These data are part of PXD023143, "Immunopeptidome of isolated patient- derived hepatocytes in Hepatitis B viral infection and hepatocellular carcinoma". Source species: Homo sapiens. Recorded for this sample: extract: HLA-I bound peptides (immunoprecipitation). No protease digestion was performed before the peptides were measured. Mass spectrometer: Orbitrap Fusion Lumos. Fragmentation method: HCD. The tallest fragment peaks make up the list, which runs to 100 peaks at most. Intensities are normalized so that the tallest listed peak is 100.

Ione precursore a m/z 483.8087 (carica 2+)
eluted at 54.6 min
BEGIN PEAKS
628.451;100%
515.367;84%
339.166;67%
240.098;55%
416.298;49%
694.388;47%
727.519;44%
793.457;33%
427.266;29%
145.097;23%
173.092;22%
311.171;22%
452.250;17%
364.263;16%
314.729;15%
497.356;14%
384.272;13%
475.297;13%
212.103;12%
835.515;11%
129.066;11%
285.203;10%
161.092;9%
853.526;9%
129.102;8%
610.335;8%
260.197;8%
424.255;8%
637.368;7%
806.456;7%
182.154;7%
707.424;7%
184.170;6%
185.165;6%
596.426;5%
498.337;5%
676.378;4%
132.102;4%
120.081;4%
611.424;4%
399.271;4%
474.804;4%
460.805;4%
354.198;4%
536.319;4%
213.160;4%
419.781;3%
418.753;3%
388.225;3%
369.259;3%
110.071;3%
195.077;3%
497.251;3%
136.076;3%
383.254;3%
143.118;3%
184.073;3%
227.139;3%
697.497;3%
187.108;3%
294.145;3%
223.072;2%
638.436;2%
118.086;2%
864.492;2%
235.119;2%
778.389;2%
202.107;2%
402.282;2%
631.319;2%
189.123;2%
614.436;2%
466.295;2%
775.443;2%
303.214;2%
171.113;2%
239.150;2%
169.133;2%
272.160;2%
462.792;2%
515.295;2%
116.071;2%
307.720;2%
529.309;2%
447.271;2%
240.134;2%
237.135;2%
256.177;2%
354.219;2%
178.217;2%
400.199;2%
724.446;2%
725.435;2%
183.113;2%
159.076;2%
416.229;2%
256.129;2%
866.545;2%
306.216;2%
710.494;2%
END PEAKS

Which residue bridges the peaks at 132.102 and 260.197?
That is a gap of 128.095, so it matches lysine (K) (residue mass 128.095).

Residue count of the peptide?
8 residues long.

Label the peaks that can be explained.
132.102 y1 +L, 260.197 y2 +K, 416.298 y3 +R, 515.367 y4 +V, 628.451 y5 +L, 314.729 y5(2+), 727.519 y6 +V, 364.263 y6(2+), 240.098 b2 +[-17.0265]-QQ, 339.166 b3 +V, 452.250 b4 +L, 707.424 b6 +VR, 835.515 b7 +K, 399.271 y3-NH3, 497.356 y4-H2O, 498.337 y4-NH3, 611.424 y5-NH3, 306.216 y5-NH3(2+), 710.494 y6-NH3, 419.781 y7-NH3(2+), 223.072 b2-NH3, 212.103 a2, 311.171 a3, 424.255 a4, 474.804 parent-H2O(2+), 475.297 parent-NH3(2+), 185.165 internal VL-CO, 213.160 internal VL, 256.177 internal VR, 285.203 internal RK, 369.259 internal LVR, 384.272 internal VRK

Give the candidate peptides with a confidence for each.
[-17.0265]-QQVLVRKL (prob. 99%)

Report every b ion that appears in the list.
b2, b3, b4, b6 and b7.

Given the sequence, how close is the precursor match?
Calculated m/z 483.8084 implies an error of +0.7 ppm.

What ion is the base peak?
The ion y5 gives the peak at m/z 628.451; it corresponds to the last 5 residues (LVRKL), charge 1+.